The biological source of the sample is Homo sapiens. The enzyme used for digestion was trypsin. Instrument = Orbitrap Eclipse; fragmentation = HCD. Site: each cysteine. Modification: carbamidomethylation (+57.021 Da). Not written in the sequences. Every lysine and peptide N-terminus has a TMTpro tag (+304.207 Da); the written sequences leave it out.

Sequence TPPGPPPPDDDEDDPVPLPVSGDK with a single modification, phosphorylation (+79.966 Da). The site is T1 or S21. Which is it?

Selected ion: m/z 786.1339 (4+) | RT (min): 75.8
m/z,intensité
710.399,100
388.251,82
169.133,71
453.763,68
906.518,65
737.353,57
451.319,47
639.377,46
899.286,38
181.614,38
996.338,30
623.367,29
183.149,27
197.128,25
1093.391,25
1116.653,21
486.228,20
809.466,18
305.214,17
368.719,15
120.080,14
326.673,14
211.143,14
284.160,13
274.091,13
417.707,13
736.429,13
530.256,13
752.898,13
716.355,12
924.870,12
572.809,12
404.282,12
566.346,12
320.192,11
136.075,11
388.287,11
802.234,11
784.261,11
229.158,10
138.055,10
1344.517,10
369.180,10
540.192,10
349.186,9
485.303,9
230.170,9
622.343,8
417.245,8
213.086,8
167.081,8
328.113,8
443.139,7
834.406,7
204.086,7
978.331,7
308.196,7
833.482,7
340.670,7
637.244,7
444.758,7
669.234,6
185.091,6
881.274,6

The signal assigned to y6++ at 453.763, y4 at 710.399 and y6 at 906.518 is compatible with T1 and not with S21. Site assignment: T1 (T[Phospho]PPGPPPPDDDEDDPVPLPVSGDK).

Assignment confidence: 99%
Peaks accounted for: 169.13 -> internal PV-CO; 183.15 -> internal PL-CO; 185.09 -> internal PD-CO; 197.13 -> internal PV; 211.14 -> internal PL; 213.09 -> internal PD; 284.16 -> internal PVS; 305.21 -> intact tag; 308.20 -> internal PLP; 328.11 -> internal PDD; 349.19 -> internal PPGP; 443.14 -> internal PDDD; 444.76 -> y6-H2O++; 451.32 -> y1; 453.76 -> y6++; 485.30 -> b2-H3PO4; 486.23 -> b1; 540.19 -> internal PPDDD; 566.35 -> y2; 623.37 -> y3; 637.24 -> internal PPPDDD; 639.38 -> b4-H3PO4; 669.23 -> internal PPDDDE; 710.40 -> y4; 736.43 -> b5-H3PO4; 737.35 -> b4; 809.47 -> y5; 833.48 -> b6-H3PO4; 834.41 -> b5; 906.52 -> y6; 1116.65 -> y8